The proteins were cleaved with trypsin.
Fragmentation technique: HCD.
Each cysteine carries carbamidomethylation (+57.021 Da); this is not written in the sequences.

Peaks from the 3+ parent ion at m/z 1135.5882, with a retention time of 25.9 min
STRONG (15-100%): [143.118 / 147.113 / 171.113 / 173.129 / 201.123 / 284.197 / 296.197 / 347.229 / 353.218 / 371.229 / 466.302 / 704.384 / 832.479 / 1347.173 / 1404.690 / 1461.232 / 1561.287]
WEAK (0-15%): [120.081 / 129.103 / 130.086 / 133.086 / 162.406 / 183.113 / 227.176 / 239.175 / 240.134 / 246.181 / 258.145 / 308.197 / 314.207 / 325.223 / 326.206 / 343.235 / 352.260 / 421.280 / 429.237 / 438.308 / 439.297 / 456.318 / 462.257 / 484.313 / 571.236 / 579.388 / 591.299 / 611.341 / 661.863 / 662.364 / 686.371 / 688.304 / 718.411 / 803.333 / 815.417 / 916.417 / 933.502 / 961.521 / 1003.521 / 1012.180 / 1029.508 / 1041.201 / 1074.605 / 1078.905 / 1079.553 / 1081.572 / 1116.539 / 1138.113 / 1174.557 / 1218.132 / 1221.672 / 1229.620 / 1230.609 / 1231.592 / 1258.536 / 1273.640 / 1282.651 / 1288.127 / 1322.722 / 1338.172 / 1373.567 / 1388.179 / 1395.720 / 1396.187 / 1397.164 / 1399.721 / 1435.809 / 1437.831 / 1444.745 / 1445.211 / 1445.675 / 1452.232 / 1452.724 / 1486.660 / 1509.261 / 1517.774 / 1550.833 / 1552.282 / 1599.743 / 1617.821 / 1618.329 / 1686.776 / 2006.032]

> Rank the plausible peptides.
GIISILDEECLRPGEATDLTFLEKLEDTVK
Confidence in the match: 99%

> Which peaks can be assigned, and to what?
147.113 (y1), 246.181 (y2), 347.229 (y3), 462.257 (y4), 591.299 (y5), 704.384 (y6), 832.479 (y7), 961.521 (y8), 1074.605 (y9), 1221.672 (y10), 611.341 (y10++), 1322.722 (y11), 661.863 (y11++), 1435.809 (y12), 718.411 (y12++), 1550.833 (y13), 2006.032 (y18), 1003.521 (y18++), 1081.572 (y19++), 1138.113 (y20++), 1218.132 (y21++), 1282.651 (y22++), 1347.173 (y23++), 1404.690 (y24++), 1461.232 (y25++), 1517.774 (y26++), 1561.287 (y27++), 1617.821 (y28++), 171.113 (b2), 284.197 (b3), 371.229 (b4), 484.313 (b5), 1399.721 (b12), 129.103 (y1-H2O), 130.086 (y1-NH3), 686.371 (y6-H2O), 1273.640 (y22-H2O++), 1338.172 (y23-H2O++), 1452.232 (y25-H2O++), 1452.724 (y25-NH3++), 1509.261 (y26-NH3++), 1552.282 (y27-H2O++), 353.218 (b4-H2O), 466.302 (b5-H2O), 579.388 (b6-H2O), 143.118 (a2), 343.235 (a4), 456.318 (a5), 173.129 (int. IS-CO), 183.113 (int. IS-H2O), 201.123 (int. IS), 227.176 (int. II), 240.134 (int. EK-H2O), 258.145 (int. EK), 296.197 (int. IIS-H2O), 314.207 (int. IIS), 429.237 (int. SILD), 571.236 (int. PGEATD), 120.081 (imm. F), 662.364 (y11++ isotope), 1618.329 (y28++ isotope)

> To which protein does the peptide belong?
Unconventional myosin-Ic (MYO1C, O00159, Homo sapiens), residues 489 to 518 (shared; other genes: 1).